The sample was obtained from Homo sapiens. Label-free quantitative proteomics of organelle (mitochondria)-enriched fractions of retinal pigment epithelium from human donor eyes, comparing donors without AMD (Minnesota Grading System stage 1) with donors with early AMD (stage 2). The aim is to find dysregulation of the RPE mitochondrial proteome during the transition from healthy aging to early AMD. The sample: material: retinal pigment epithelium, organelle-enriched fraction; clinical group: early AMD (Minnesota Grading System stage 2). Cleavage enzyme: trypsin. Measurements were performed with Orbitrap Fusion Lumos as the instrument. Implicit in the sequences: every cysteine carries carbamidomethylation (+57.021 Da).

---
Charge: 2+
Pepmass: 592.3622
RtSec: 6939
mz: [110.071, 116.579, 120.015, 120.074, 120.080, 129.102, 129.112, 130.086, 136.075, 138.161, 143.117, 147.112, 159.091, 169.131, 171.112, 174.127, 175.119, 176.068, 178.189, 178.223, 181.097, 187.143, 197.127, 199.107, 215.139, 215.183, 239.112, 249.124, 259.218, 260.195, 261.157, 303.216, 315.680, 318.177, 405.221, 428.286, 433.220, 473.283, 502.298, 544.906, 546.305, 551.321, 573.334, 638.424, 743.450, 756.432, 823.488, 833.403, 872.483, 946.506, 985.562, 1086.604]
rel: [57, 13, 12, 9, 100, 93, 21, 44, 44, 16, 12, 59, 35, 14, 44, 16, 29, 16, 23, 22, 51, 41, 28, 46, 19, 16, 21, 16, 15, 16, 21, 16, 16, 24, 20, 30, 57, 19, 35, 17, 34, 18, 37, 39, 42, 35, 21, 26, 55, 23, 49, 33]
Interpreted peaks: 110.07 -> immonium H, 129.10 -> y1-H2O, 130.09 -> y1-NH3, 147.11 -> y1, 197.13 -> a2, 260.20 -> y2, 405.22 -> a4, 428.29 -> y4, 433.22 -> b4, 546.31 -> b5, 638.42 -> y6, 756.43 -> b7
Candidate: (pyro)-QLAHLPLPALK, 0.99
Molecular formula: C57H94N14O13 | Precursor mass error: -2.2 ppm | Cleavages seen: 5 of 10 | Organism: Homo sapiens | Neutral mass: 1182.710 Da | Order not fixed by the main ion series: Q1-H4, P6-L7, P8-A9